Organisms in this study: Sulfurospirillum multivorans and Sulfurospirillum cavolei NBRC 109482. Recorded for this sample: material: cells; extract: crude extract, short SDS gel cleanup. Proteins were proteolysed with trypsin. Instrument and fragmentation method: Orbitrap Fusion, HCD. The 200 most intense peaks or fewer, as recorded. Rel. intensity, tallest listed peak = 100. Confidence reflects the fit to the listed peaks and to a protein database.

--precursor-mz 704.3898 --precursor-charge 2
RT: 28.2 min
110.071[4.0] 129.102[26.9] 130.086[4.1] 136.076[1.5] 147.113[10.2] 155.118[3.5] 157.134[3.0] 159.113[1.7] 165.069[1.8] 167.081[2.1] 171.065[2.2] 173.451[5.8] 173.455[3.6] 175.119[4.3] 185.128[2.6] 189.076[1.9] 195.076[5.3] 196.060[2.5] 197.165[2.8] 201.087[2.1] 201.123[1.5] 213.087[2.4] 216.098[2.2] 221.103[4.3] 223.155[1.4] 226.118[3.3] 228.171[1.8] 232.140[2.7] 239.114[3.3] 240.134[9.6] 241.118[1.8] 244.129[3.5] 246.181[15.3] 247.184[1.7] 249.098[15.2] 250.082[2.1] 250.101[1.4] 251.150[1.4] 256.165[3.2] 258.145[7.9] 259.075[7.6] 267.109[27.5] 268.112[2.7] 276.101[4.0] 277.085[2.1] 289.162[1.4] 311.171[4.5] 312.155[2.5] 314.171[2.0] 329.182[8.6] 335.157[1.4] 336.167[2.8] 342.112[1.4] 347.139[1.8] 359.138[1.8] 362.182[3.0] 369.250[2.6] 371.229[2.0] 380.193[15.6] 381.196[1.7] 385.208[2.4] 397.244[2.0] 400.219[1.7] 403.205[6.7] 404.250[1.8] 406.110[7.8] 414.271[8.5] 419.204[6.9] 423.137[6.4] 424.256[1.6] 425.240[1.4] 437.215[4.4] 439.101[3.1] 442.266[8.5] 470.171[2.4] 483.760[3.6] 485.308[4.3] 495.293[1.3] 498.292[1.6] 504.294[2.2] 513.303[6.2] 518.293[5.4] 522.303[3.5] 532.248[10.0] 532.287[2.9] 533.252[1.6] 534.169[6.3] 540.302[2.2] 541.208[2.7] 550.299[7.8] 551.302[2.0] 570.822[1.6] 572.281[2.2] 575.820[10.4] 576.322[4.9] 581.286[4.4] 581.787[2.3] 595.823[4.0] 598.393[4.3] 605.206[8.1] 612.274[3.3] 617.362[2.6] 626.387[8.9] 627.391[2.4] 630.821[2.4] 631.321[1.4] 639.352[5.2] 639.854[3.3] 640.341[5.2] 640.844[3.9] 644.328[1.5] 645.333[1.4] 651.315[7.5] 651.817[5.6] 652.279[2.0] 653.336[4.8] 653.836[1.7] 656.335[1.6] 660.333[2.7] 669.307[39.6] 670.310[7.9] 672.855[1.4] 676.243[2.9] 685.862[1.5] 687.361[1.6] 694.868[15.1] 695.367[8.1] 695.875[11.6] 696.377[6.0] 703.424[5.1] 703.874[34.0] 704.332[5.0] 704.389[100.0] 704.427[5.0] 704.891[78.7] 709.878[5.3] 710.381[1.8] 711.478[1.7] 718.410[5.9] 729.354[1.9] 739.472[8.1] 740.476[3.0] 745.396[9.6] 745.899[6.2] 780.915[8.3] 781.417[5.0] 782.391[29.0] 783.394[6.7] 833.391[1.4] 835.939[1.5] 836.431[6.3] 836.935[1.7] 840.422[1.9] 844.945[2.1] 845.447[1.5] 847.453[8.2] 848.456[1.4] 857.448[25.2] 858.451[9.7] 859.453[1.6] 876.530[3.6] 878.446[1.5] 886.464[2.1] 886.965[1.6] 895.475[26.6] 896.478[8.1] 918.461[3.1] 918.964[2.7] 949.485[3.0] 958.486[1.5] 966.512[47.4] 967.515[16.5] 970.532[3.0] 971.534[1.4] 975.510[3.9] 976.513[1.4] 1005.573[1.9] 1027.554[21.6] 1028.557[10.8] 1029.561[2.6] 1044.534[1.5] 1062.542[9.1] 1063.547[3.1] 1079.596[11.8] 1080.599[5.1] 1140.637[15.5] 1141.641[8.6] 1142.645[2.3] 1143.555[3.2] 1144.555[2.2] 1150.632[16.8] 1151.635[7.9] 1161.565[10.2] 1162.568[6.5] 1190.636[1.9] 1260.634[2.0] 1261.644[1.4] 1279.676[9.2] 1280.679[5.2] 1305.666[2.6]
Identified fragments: 110.071 Imm-H, 175.119 y1+, 240.134 b2-H2O+, 241.118 b2-NH3+, 256.165 int. AIA, 258.145 b2+, 289.162 y2+, 311.171 b3-H2O+, 312.155 b3-NH3+, 314.171 int. EAI, 329.182 b3+, 362.182 int. IHE-H2O, 369.250 int. AIAL, 380.193 int. IHE, 381.196 int. IHE M+1, 385.208 int. EAIA, 403.205 y3+, 414.271 a4+, 424.256 b4-H2O+, 425.240 b4-NH3+, 442.266 b4+, 483.760 y8++, 485.308 a5+, 495.293 b5-H2O+, 513.303 b5+, 532.248 y4+, 533.252 y4+ M+1, 540.302 y9++, 575.820 y10++, 576.322 y10++ M+1, 598.393 a6+, 626.387 b6+, 627.391 b6+ M+1, 640.341 y11++, 640.844 y11++ M+1, 652.279 y5-NH3+, 669.307 y5+, 670.310 y5+ M+1, 704.389 p++, 704.891 p++ M+1, 711.478 a7+, 739.472 b7+, 740.476 b7+ M+1, 782.391 y6+, 783.394 y6+ M+1, 876.530 b8+, 878.446 y7-NH3+, 895.475 y7+, 896.478 y7+ M+1, 949.485 y8-NH3+, 966.512 y8+, 967.515 y8+ M+1, 1005.573 b9+, 1079.596 y9+, 1080.599 y9+ M+1, 1150.632 y10+, 1151.635 y10+ M+1, 1279.676 y11+, 1280.679 y11+ M+1
Peptide call: KEAIALIHENNR [confident]
PTMs: none | Elemental formula: C60H102N20O19 | Mass error: +1.4 ppm | Share of listed intensity explained: 48% | Cleavages seen: 11 of 11 | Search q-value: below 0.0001 | Measured neutral mass: 1406.765 Da | Residues whose order the peaks leave open: none
Another precursor seems to contribute: EM[Oxidation]M[Oxidation]QAAIDKSQETVNGTVK/3 at m/z 704.67, with 147.113 y1+, 246.181 y2+, 277.085 b2+, 404.250 y4+, 518.293 y5+, 617.362 y6+, 718.410 y7+, 847.453 y8+, 975.510 y9+, 1062.542 y10+, 1190.636 y11+, 1305.666 y12+